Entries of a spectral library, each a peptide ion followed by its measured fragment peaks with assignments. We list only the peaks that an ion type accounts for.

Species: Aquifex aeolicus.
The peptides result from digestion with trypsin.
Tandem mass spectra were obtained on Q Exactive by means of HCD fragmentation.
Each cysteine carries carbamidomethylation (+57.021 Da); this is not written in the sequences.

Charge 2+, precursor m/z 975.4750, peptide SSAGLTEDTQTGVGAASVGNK
[
1) 303.128|264 b4
2) 318.176|577 y3
3) 504.273|527 y5
4) 575.317|258 y6
5) 703.372|999 y8
6) 802.442|341 y9
7) 859.456|823 y10
8) 960.507|614 y11
9) 1189.604|588 y13
10) 1304.648|447 y14
11) 1534.721|605 y16
12) 1535.714|823 y16 M+1
]
Estimated probability: 99%

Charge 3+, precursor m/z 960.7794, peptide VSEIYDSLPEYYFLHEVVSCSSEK
[
1) 159.113|70 a2
2) 169.097|214 b2-18
3) 187.107|133 b2
4) 199.071|86 int(SE-18)
5) 215.139|98 int(EI-28)
6) 217.081|130 int(SE)
7) 227.102|66 int(PE)
8) 243.134|70 int(EI)
9) 258.145|53 y2-18
10) 279.096|73 int(YD)
11) 298.139|633 b3-18
12) 316.150|400 b3
13) 330.165|143 int(SEI)
14) 348.119|78 int(YDS-18)
15) 366.130|118 int(YDS)
16) 390.165|94 y7-17(2+)
17) 401.240|134 a4
18) 429.234|121 b4
19) 450.218|70 y4
20) 479.214|57 int(IYDS)
21) 493.227|66 int(SEIY)
22) 610.248|57 y5
23) 697.280|214 y6
24) 796.347|135 y7
25) 813.378|76 int(PEYYFL)
26) 874.403|95 y14(2+)
27) 895.419|233 y8
28) 987.449|999 y16(2+)
29) 1024.460|153 y9
30) 1043.992|116 y17(2+)
31) 1044.490|175 y17(2+) M+1
32) 1087.509|202 y18(2+)
33) 1145.018|270 y19(2+)
34) 1161.518|326 y10
35) 1274.601|185 y11
36) 1421.671|168 y12
37) 1584.734|111 y13
38) 1747.811|63 y14
39) 1973.902|254 y16
]
Estimated probability: 99%

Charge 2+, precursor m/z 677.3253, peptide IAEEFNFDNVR
[
1) 157.134|900 a2
2) 175.119|664 y1
3) 185.128|980 b2
4) 314.171|240 b3
5) 388.230|334 y3
6) 503.257|401 y4
7) 650.326|424 y5
8) 764.367|790 y6
9) 911.436|999 y7
10) 1040.483|621 y8
11) 1151.518|176 y9-18
12) 1169.526|943 y9
13) 1240.558|462 y10
]
Estimated probability: 99%

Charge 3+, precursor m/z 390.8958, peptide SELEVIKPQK
[
1) 185.165|93 int(VI-28)
2) 189.087|943 a2
3) 198.123|19 int(PQ-28)
4) 199.071|35 b2-18
5) 201.123|168 int(EV-28)
6) 211.107|26 int(EV-18)
7) 213.160|33 int(VI)
8) 215.139|659 int(EL-28)
9) 217.082|430 b2
10) 225.123|76 int(EL-18)
11) 226.119|185 int(PQ)
12) 226.154|27 int(KP)
13) 229.118|65 int(EV)
14) 242.187|56 int(IK)
15) 243.134|625 int(EL)
16) 250.663|25 y4(2+)
17) 258.145|60 y2-17
18) 275.171|44 y2
19) 307.208|24 y5(2+)
20) 312.155|16 b3-18
21) 330.166|29 b3
22) 342.203|154 int(LEV)
23) 354.214|98 y3-18
24) 355.199|53 y3-17
25) 356.740|163 y6(2+)
26) 372.224|999 y3
27) 384.892|18 prec-18(3+)
28) 412.256|214 y7-18(2+)
29) 421.260|172 y7(2+)
30) 459.207|43 b4
31) 477.803|280 y8(2+)
32) 482.309|65 y4-18
33) 483.295|54 y4-17
34) 500.319|415 y4
35) 533.319|123 y9-18(2+)
36) 613.403|399 y5
37) 712.472|588 y6
38) 823.505|49 y7-18
39) 824.492|36 y7-17
40) 841.515|351 y7
]
Estimated probability: 99%

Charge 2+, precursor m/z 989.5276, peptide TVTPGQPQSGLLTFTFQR
[
1) 173.129|93 a2
2) 175.119|66 y1
3) 186.088|18 int(GQ)
4) 197.127|22 int(LT-18)
5) 201.123|160 b2
6) 215.138|20 int(LT)
7) 226.119|46 int(QP)
8) 256.130|20 int(TPG)
9) 258.146|23 int(SGL)
10) 283.140|392 int(PGQ)
11) 298.177|17 int(VTP)
12) 302.172|58 b3
13) 384.187|161 int(TPGQ)
14) 438.234|19 b5-18
15) 450.244|40 y3
16) 483.255|30 int(PQSGL)
17) 551.293|68 y4
18) 566.293|92 b6-18
19) 584.303|50 b6
20) 595.285|30 int(PGQPQS)
21) 697.875|142 y12(2+)
22) 698.373|233 y5
23) 752.900|63 y13-18(2+)
24) 799.407|153 y6
25) 830.425|79 y15-17(2+)
26) 838.940|345 y15(2+)
27) 889.471|112 y16(2+)
28) 912.492|90 y7
29) 1025.591|30 y8
30) 1082.607|125 y9
31) 1169.634|141 y10
32) 1297.694|52 y11
33) 1394.742|999 y12
34) 1522.804|36 y13
35) 1579.821|57 y14
36) 1676.884|138 y15
]
Estimated probability: 99%